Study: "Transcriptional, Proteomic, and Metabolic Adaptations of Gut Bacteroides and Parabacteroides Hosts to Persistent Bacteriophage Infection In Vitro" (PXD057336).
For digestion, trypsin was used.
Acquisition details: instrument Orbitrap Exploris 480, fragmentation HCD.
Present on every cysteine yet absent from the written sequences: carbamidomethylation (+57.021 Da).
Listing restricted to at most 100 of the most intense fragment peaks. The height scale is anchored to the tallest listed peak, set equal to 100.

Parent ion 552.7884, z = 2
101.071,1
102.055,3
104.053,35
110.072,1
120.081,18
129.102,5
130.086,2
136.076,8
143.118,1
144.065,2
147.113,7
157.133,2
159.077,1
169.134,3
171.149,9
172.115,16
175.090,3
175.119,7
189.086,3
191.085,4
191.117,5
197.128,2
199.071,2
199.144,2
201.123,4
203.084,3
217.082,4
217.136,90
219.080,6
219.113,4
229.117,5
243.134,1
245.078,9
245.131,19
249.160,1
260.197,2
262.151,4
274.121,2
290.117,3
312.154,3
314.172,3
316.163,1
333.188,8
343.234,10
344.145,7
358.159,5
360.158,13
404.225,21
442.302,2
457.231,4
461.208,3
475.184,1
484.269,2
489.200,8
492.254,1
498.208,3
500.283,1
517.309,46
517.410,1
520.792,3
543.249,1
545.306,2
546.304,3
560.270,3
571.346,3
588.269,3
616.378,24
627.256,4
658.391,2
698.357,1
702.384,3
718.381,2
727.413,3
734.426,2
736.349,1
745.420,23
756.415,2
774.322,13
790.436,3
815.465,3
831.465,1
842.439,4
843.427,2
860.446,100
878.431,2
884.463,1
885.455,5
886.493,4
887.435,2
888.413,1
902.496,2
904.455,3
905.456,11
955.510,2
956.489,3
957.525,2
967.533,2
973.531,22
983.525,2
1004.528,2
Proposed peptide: MLDEVLAASR (secure)
Modified residues: none; Elemental formula: C46H81N13O16S; Calculated mass: 1103.5645 Da; Error: -2.0 ppm; Share of listed intensity explained: 67%; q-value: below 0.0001; Order not fixed by the main ion series: none
Fragment assignments:
mz,ion
175.119,y_1
262.151,y_2
333.188,y_3
404.225,y_4
517.309,y_5
616.378,y_6
745.420,y_7
860.446,y_8
973.531,y_9
245.131,b_2
360.158,b_3
489.200,b_4
588.269,b_5
843.427,b_8
316.163,y_3-NH3
500.283,y_5-NH3
727.413,y_7-H2O
842.439,y_8-H2O
217.136,a_2
461.208,a_4
560.270,a_5
159.077,int(AS)
201.123,int(LD-CO)
217.082,int(DE-CO)
229.117,int(LD)
245.078,int(DE)
344.145,int(DEV)
358.159,int(LDE)
457.231,int(LDEV)
102.055,imm. E
104.053,imm. M
Another precursor seems to contribute: VVDMLLEQR (2+, m/z 551.80): b_2 199.144, b_3 314.172, y_4 545.306, y_5 658.391, y_7 904.455